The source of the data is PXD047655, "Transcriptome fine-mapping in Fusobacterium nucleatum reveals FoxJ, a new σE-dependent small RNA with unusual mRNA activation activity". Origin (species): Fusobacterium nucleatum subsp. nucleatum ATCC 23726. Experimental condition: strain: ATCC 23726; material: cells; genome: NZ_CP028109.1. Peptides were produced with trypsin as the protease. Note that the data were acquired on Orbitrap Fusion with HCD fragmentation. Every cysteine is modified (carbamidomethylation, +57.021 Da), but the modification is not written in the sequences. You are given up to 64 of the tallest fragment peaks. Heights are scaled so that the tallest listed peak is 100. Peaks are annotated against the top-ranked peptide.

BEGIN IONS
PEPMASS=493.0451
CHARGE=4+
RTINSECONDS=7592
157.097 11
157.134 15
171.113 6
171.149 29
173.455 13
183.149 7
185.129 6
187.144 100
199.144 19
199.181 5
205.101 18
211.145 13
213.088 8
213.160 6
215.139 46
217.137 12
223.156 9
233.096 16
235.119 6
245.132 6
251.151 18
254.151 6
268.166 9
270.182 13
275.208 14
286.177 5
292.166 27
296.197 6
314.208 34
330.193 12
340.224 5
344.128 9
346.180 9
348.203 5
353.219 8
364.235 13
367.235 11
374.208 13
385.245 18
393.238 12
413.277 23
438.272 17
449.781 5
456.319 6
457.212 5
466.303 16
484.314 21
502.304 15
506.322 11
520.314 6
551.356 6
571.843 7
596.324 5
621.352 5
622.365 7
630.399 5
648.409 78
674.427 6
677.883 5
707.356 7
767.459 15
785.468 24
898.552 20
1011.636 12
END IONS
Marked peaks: 275.208 (y2 +KK) | 438.272 (y3 +Y) | 551.356 (y4 +I) | 648.409 (y5 +P) | 785.468 (y6 +H) | 393.238 (y6(2+)) | 898.552 (y7 +L) | 449.781 (y7(2+)) | 1011.636 (y8 +I) | 506.322 (y8(2+)) | 571.843 (y9(2+) +M) | 622.365 (y10(2+) +T) | 215.139 (b2 +TI) | 314.208 (b3 +V) | 413.277 (b4 +V) | 484.314 (b5 +A) | 677.883 (y11-H2O(2+)) | 296.197 (b3-H2O) | 466.303 (b5-H2O) | 187.144 (a2) | 456.319 (a5) | 157.134 (AI-CO internal) | 171.113 (VA internal) | 171.149 (VV-CO internal) | 183.149 (PI-CO internal) | 185.129 (AI internal) | 199.144 (VV internal) | 205.101 (TM-CO internal) | 211.145 (PI internal) | 213.160 (IV internal) | 217.137 (MI-CO internal) | 223.156 (LH-CO internal) | 233.096 (TM internal) | 235.119 (HP internal) | 245.132 (MI internal) | 251.151 (LH internal) | 270.182 (VVA internal) | 292.166 (YK internal) | 346.180 (TMI internal) | 348.203 (LHP internal) | 364.235 (ILH internal) | 374.208 (PIY internal) | 502.304 (PIYK internal)
Top hit: TIVVAIETMILHPIYKK - 99%
Mods: none
Molecular formula: C93H157N21O23S
Mass error: +1.6 ppm
Explained intensity: 81%
Bonds covered: 13 of 16
Protein: Small ribosomal subunit protein uS17 (rpsQ, Q8RIG4)
Protein positions: 20-36
Taxon: Fusobacterium nucleatum
Measured neutral mass: 1968.151 Da
Residues the ladder does not order: T1-I2, I6-E7